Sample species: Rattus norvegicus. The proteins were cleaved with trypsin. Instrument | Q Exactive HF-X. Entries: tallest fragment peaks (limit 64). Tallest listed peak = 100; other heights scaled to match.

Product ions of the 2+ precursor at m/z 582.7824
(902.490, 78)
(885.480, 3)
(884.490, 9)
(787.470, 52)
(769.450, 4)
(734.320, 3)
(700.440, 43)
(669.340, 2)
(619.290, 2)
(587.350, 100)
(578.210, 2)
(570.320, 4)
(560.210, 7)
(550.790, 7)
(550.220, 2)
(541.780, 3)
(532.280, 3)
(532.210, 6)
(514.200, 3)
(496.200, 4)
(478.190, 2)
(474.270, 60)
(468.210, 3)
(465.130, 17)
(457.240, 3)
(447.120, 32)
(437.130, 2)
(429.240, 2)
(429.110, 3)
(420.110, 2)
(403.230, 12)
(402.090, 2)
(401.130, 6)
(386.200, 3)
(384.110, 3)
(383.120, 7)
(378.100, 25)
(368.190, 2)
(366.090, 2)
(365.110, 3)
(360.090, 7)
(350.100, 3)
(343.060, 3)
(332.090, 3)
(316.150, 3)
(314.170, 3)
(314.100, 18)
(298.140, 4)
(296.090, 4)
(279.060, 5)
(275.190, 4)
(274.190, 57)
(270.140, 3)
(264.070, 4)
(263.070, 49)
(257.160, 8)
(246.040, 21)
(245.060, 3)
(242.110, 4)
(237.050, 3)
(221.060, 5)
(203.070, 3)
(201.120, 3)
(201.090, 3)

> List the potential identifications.
DM(+15.99)DSIIAEVR (prob. 99%)

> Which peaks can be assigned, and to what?
b2-H2O 245.060, y2-NH3 257.160, b2 263.070, y2 274.190, int. DSI-H2O 298.140, b3-CH4SO 314.100, int. IAE 314.170, int. DSI 316.150, a3 350.100, b3-H2O 360.090, b3 378.100, y3-NH3 386.200, b4-CH4SO 401.130, y3 403.230, b4-H2O 447.120, y4-NH3 457.240, b4 465.130, y4 474.270, a5 550.220, b5-H2O 560.210, y5-NH3 570.320, b5 578.210, y5 587.350, y6 700.440, y7-H2O 769.450, y7 787.470, y8-H2O 884.490, y8-NH3 885.480, y8 902.490

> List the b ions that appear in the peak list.
b2, b3, b4 and b5.